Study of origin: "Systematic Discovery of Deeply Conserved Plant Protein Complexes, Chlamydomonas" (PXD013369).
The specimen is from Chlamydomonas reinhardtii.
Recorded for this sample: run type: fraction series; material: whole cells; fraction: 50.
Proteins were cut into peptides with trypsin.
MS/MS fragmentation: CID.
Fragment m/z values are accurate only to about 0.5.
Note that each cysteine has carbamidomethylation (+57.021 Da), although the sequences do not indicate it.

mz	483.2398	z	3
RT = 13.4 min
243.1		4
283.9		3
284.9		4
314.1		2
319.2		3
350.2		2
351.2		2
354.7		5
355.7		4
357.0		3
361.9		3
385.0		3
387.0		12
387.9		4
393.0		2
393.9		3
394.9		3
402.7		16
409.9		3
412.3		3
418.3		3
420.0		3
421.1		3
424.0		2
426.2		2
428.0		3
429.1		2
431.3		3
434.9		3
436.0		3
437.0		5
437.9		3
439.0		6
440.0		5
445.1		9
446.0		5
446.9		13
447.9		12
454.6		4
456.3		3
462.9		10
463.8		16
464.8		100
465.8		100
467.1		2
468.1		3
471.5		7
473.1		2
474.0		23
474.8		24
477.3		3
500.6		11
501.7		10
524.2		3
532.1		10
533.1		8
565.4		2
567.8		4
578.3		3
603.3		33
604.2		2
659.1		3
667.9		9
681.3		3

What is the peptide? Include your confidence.
  LEAAHAAAEQHGSR, 0.99

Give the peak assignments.
319.2 is y3, 456.3 is y4, 463.8 is y9²⁺, 532.1 is y10²⁺, 603.3 is y12²⁺, 402.7 is y12³⁺, 667.9 is y13²⁺, 243.1 is b2, 314.1 is b3

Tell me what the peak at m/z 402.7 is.
At m/z 402.7 the ion is y12³⁺, which denotes the last 12 residues (AAHAAAEQHGSR), charge 3+.